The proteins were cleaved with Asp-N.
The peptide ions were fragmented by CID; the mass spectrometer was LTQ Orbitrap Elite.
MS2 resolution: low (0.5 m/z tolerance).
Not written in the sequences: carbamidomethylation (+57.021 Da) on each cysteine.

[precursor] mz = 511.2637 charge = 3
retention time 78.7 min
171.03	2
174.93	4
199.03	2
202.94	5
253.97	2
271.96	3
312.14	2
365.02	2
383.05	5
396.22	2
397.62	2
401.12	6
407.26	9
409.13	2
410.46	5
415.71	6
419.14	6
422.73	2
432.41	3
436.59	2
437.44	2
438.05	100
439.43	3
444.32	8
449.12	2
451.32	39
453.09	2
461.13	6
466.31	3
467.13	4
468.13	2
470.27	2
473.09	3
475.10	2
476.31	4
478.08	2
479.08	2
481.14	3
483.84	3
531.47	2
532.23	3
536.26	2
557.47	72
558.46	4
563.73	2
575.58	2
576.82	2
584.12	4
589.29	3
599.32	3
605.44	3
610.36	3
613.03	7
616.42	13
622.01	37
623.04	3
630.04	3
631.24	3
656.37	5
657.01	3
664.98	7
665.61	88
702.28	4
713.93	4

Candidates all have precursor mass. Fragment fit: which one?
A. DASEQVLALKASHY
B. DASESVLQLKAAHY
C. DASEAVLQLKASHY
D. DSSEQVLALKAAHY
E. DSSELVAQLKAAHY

DSSELVAQLKAAHY, candidate E. Count of matched b and y ions: 5 for A, 6 for B, 3 for C, 9 for D and 13 for E.

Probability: 99%
Fragment ions: 461.13 = y4 | 589.29 = y5 | 451.32 = y8²⁺ | 557.47 = y10²⁺ | 622.01 = y11²⁺ | 665.61 = y12²⁺ | 444.32 = y12³⁺ | 202.94 = b2 | 419.14 = b4 | 532.23 = b5 | 631.24 = b6 | 536.26 = b10²⁺